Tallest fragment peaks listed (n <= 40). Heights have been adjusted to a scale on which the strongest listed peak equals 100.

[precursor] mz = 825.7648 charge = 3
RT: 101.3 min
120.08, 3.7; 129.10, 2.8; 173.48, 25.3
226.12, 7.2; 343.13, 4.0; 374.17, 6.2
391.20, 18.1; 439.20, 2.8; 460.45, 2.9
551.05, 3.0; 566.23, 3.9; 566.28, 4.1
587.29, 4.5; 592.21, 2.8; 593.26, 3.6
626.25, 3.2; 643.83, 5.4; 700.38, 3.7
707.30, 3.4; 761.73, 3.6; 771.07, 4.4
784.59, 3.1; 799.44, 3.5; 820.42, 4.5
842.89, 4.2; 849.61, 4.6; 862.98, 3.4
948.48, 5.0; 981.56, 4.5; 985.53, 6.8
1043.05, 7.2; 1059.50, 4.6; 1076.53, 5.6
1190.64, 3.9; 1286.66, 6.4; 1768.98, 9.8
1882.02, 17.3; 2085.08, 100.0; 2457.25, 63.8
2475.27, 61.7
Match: (ac)-SSSGLNSEKVAALIQKLNSDPQF (90%)
Mods: acetylation on the N-terminus
Matched intensity: 61%
Bond coverage: 8 of 22
Source protein: Bleomycin hydrolase (BLMH, Q13867)
Protein's organism: Homo sapiens
Assigned peaks:
imm. F	120.08
int PQ	226.12
b4-H2O	343.13
y3-NH3	374.17
y3	391.20
b12++	587.29
y5	593.26
b13++	643.83
b14++	700.38
y6	707.30
y8	948.48
b19++	985.53
b20++	1043.05
y9-NH3	1059.50
y9	1076.53
b13	1286.66
b17	1768.98
b20	2085.08
prec	2475.27

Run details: This one is from Homo sapiens. The sample: run type: fraction series; strain: SK-N-MC expressing HLA-A*02:01; material: cells; health: Ewing sarcoma; treatment: untreated; extract: HLA class I peptides (bb7.2 immunoprecipitation); fraction: 2. No protease was added before measurement. MS used: Orbitrap Fusion.